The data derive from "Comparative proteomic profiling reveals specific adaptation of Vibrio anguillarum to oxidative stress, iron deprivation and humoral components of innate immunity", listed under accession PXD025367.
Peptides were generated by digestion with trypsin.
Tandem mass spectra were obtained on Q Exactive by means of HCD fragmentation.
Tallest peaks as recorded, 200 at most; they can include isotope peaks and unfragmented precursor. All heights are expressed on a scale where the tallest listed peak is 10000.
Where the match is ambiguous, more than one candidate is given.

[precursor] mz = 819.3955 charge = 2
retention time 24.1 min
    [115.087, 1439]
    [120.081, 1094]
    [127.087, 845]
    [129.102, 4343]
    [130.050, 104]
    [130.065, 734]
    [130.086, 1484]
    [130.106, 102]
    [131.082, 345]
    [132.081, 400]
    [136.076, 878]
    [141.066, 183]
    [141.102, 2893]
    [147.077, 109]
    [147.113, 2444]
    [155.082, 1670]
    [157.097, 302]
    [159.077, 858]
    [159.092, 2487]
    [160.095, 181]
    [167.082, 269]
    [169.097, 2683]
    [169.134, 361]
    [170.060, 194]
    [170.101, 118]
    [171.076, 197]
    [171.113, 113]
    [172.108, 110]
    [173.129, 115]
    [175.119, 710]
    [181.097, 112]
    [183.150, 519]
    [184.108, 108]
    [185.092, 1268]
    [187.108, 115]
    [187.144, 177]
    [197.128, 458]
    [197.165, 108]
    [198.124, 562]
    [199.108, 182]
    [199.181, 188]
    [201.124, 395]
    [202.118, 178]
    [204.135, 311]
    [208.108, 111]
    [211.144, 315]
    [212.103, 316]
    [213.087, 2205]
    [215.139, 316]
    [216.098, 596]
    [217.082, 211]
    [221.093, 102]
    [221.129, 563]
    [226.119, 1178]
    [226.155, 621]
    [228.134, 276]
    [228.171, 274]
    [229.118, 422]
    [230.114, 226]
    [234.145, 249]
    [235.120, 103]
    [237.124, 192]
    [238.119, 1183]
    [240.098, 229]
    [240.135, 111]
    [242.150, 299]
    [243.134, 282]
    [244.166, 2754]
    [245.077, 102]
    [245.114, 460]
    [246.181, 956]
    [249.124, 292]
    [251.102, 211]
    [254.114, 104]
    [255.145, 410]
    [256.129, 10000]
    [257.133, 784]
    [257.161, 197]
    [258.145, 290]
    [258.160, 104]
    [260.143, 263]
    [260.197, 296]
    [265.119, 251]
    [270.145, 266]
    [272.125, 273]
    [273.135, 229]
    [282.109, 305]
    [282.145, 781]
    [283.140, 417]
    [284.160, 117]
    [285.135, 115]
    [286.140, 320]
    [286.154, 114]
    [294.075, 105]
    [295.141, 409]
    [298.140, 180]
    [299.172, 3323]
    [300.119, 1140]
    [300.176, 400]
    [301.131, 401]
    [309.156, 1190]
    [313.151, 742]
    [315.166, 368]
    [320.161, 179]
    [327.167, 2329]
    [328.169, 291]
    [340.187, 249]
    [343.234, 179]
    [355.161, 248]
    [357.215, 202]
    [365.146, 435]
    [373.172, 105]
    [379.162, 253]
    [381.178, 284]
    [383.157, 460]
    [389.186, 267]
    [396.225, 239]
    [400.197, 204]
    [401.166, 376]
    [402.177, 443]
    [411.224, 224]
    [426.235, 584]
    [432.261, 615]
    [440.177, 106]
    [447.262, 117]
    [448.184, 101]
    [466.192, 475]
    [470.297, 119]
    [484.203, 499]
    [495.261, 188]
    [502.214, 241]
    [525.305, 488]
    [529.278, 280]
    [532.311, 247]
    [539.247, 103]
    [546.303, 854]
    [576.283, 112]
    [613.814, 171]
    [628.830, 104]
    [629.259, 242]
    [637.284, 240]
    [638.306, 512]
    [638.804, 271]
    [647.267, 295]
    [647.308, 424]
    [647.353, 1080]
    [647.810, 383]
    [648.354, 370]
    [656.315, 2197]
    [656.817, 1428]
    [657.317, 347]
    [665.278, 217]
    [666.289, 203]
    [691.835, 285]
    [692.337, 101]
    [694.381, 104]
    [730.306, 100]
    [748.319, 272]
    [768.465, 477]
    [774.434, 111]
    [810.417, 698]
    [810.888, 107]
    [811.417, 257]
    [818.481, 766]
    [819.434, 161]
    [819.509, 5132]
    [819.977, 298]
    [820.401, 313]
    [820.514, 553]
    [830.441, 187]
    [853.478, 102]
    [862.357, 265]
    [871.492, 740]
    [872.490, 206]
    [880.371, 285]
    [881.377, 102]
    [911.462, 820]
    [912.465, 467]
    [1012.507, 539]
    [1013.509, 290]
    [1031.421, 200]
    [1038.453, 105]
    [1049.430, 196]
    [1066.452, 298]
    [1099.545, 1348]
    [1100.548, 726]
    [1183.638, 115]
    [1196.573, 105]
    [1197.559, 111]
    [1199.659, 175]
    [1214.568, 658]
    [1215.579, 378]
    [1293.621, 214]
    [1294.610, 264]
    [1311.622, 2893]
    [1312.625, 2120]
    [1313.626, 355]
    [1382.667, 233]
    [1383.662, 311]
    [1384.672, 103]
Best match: TGPAPDSTTYTNWVK
Estimated confidence: very strong, 99%
Alternative assignments: none
Modified residues: none
Calculated mass: 1636.7733 Da
Error: +1.9 ppm
Explained intensity: 63%
Bonds covered: 13 of 14
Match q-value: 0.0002
Residues whose order the peaks leave open: T1-G2
Annotated peaks:
mz,ion
147.11,y1
246.18,y2
432.26,y3
546.30,y4
647.35,y5
810.42,y6
911.46,y7
1012.51,y8
1099.55,y9
1214.57,y10
1311.62,y11
656.32,y11^2
1382.67,y12
691.84,y12^2
159.08,b2
256.13,b3
327.17,b4
539.25,b6
129.10,y1-H2O
130.09,y1-NH3
529.28,y4-NH3
1293.62,y11-H2O
647.31,y11-H2O^2
141.07,b2-H2O
238.12,b3-H2O
309.16,b4-H2O
131.08,a2
228.13,a3
299.17,a4
810.89,p-NH3^2
127.09,int. GP-CO
141.10,int. PA-CO
155.08,int. GP
169.10,int. PA
185.09,int. PD-CO
213.09,int. PD
216.10,int. TN
226.12,int. GPA
237.12,int. TY-CO
258.16,int. WV-CO
265.12,int. TY
273.14,int. NW-CO
282.11,int. PDS-H2O
286.15,int. WV
300.12,int. PDS
301.13,int. NW
379.16,int. YTN
381.18,int. PAPD
400.20,int. NWV
401.17,int. PDST
402.18,int. TNW
502.21,int. PDSTT
665.28,int. PDSTTY
136.08,Y immonium
159.09,W immonium
160.10,W immonium 13C
170.10,int. PA 13C
257.13,b3 13C
300.18,a4 13C
328.17,b4 13C
647.81,y11-H2O^2 13C
648.35,y5 13C
656.82,y11^2 13C
657.32,y11^2 13C2
692.34,y12^2 13C
811.42,y6 13C
912.47,y7 13C
1013.51,y8 13C
1100.55,y9 13C
1215.58,y10 13C
1312.63,y11 13C
1313.63,y11 13C2
1383.66,y12 13C
1384.67,y12 13C2
Another precursor seems to contribute: KVELSNSIPSQLVPK, 2+, precursor 819.98. Ions: b2 228.17, y2 244.17, y3 343.23, b3 357.22, b4 470.30, y7 768.47, b8 871.49, b11 1183.64